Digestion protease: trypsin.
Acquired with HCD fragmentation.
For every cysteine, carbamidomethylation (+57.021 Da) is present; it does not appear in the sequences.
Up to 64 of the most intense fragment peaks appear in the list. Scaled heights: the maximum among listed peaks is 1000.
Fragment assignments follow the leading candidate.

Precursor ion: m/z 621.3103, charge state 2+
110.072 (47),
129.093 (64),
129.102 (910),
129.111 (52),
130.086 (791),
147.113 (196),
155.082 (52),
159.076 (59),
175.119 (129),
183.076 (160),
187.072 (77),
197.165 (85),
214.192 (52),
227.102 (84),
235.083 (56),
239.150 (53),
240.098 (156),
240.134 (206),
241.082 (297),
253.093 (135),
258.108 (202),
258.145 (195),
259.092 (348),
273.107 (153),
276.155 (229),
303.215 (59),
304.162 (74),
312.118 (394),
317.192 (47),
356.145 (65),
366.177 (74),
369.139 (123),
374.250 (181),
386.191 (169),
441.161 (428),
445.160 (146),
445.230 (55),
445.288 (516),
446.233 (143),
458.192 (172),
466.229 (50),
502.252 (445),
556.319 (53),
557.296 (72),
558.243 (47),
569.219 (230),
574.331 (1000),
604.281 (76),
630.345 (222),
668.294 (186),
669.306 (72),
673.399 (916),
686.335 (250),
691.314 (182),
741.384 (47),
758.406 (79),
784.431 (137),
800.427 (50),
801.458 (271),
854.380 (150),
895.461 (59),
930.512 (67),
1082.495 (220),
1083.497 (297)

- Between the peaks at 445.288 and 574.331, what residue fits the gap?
  A residue mass of 129.043, that of glutamate (E), matches the observed gap of 129.043.

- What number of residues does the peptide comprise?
  11 residues.

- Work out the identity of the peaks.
  y1-H2O 129.102 | y1-NH3 130.086 | y1 147.113 | a2 155.082 | b2 183.076 | int(EQ-H2O) 240.098 | int(EE-H2O) 241.082 | int(EQ) 258.108 | int(EE) 259.092 | y2 303.215 | b3 312.118 | y3 374.250 | b4 441.161 | y4 445.288 | int(AEEQ) 458.192 | y5-H2O 556.319 | y5-NH3 557.296 | b5 569.219 | y5 574.331 | b6 668.294 | y6 673.399 | y7-NH3 784.431 | y7 801.458 | y8 930.512

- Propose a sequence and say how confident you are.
  [Gln->pyro-Glu]-QAEEQVEAARK
How sure: almost certain, 99%

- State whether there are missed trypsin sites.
  The sequence shows 1: after R10.

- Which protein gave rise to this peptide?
  Helicase SRCAP (SRCAP, Q6ZRS2), residues 2334 to 2344.

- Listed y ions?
  y1, y2, y3, y4, y5, y6, y7 and y8.